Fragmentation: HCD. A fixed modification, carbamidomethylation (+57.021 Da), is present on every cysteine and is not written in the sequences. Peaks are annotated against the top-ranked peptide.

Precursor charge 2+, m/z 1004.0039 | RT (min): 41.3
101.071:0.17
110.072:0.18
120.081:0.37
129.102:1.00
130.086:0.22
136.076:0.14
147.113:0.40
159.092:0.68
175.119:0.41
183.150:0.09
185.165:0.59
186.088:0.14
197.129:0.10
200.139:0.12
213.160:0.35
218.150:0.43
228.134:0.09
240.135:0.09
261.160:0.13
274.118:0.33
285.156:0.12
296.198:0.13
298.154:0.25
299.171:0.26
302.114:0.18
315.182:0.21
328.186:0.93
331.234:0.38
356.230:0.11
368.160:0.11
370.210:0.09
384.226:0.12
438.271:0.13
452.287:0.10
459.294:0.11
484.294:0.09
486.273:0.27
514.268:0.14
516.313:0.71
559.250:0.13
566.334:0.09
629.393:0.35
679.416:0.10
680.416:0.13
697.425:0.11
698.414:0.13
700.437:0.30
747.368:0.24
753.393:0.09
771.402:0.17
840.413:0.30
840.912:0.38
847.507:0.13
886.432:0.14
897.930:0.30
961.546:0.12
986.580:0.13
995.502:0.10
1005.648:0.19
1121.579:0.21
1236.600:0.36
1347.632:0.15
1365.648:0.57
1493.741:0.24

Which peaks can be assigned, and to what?
m/z 147.113: y1+
m/z 218.150: y2+
m/z 331.234: y3+
m/z 459.294: y4+
m/z 516.313: y5+
m/z 629.393: y6+
m/z 700.437: y7+
m/z 847.507: y8+
m/z 961.546: y9+
m/z 1121.579: y10+
m/z 1236.600: y11+
m/z 1365.648: y12+
m/z 1493.741: y13+
m/z 747.368: y13++
m/z 840.413: y14++
m/z 897.930: y15++
m/z 213.160: b2+
m/z 328.186: b3+
m/z 514.268: b4+
m/z 771.402: b6+
m/z 886.432: b7+
m/z 129.102: y1-H2O+
m/z 130.086: y1-NH3+
m/z 200.139: y2-H2O+
m/z 1347.632: y12-H2O+
m/z 753.393: b6-H2O+
m/z 185.165: a2+
m/z 486.273: a4+
m/z 186.088: GQ internal
m/z 274.118: DW-CO internal
m/z 299.171: LGQ internal
m/z 302.114: DW internal
m/z 315.182: WK internal
m/z 370.210: ALGQ internal
m/z 559.250: DWKE internal
m/z 101.071: imm. Q
m/z 120.081: imm. F
m/z 159.092: imm. W
m/z 840.912: y14++ 13C

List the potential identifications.
- IVDWKEDCNFALGQLAK: almost certain

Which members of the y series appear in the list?
y1, y2, y3, y4, y5, y6, y7, y8, y9, y10, y11, y12, y13, y14 and y15.

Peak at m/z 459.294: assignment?
mz=459.294; ion=y4+; description=the last 4 residues (QLAK), charge 1+

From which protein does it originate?
DIS3-like exonuclease 2 (DIS3L2, Q8IYB7), residues 305 to 321.